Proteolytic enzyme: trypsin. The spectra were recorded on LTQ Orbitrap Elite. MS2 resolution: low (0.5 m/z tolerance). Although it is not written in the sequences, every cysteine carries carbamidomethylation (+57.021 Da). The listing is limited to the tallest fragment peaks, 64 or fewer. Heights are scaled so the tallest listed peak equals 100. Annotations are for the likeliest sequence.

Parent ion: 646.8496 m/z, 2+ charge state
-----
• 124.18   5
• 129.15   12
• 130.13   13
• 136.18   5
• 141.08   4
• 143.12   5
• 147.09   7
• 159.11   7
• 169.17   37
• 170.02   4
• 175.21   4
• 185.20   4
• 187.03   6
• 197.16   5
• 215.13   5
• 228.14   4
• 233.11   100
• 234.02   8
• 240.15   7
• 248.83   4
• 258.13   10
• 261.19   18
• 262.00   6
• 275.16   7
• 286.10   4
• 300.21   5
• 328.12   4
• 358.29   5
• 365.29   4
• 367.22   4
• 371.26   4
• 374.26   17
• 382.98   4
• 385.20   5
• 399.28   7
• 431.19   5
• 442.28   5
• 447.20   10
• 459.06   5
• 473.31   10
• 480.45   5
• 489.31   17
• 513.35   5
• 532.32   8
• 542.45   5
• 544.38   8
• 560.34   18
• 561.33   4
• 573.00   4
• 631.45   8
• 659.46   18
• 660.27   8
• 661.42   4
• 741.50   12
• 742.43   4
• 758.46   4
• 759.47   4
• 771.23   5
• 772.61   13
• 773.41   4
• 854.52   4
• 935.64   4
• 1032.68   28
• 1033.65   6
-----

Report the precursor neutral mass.
By the relation M = (m/z − 1.00728) × 2, M is 1291.685 Da.

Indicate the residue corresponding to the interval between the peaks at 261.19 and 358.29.
The separation is 97.10, consistent with proline (P) at residue mass 97.05.

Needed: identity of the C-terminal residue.
Lysine, i.e. K.

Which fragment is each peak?
y1: 147.09
y2: 275.16
y3: 374.26
y4: 473.31
y5: 544.38
y6: 659.46
y7: 772.61
y8: 935.64
y9: 1032.68
b2: 261.19
b3: 358.29
y1-H2O: 129.15
y1-NH3: 130.13
y2-NH3: 258.13
a2: 233.11
Imm-Y: 136.18
y6 13C: 660.27
y9 13C: 1033.65

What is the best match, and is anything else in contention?
#1 M[Oxidation]LPYLDAVVQK - confident

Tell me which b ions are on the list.
b2 and b3.

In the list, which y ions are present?
y1, y2, y3, y4, y5, y6, y7, y8 and y9.

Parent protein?
glucan endo-1,6-beta-glucosidase (FOXG_02921, A0A0J9UID5), residues 154 to 164.